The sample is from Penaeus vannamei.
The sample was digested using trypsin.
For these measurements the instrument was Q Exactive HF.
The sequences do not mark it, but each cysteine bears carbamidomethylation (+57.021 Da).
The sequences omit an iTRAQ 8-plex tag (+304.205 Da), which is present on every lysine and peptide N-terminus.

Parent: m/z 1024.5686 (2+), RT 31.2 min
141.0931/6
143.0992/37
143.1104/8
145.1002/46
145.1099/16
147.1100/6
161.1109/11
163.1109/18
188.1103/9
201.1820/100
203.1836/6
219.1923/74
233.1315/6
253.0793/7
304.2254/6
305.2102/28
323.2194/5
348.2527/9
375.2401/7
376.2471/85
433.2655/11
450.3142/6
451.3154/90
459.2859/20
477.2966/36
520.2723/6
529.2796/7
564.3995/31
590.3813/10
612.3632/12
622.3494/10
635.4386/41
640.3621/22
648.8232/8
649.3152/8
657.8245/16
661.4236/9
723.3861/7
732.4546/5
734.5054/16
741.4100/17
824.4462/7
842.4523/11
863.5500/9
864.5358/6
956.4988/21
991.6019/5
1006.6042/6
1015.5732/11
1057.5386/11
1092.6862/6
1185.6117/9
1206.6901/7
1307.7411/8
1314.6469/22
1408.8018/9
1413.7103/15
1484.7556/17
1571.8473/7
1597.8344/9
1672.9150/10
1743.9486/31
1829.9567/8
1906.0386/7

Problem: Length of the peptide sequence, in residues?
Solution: Number of residues: 13.

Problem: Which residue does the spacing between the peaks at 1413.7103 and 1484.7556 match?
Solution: Peak-to-peak difference 71.0453; matches alanine (A), residue mass 71.0371.

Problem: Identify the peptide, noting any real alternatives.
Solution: ATYTTNTQEVALK (90%)

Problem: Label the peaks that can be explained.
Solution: 451.3154 is y1, 564.3995 is y2, 635.4386 is y3, 734.5054 is y4, 863.5500 is y5, 991.6019 is y6, 1206.6901 is y8, 1307.7411 is y9, 1408.8018 is y10, 1571.8473 is y11, 1672.9150 is y12, 376.2471 is b1, 477.2966 is b2, 640.3621 is b3, 741.4100 is b4, 842.4523 is b5, 956.4988 is b6, 1057.5386 is b7, 1185.6117 is b8, 1314.6469 is b9, 1413.7103 is b10, 1484.7556 is b11, 1597.8344 is b12, 459.2859 is b2-H2O, 622.3494 is b3-H2O, 723.3861 is b4-H2O, 824.4462 is b5-H2O, 348.2527 is a1, 612.3632 is a3, 1015.5732 is p-H2O++, 305.2102 is cleaved tag

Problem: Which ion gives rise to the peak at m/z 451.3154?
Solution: Identity of m/z 451.3154: y1 - the last residue (K), charge 1+.

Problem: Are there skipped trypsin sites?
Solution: No missed sites.

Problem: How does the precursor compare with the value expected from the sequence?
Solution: From the calculated m/z, 1024.5778, an error of -9.0 ppm follows.

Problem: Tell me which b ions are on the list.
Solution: b1, b2, b3, b4, b5, b6, b7, b8, b9, b10, b11 and b12.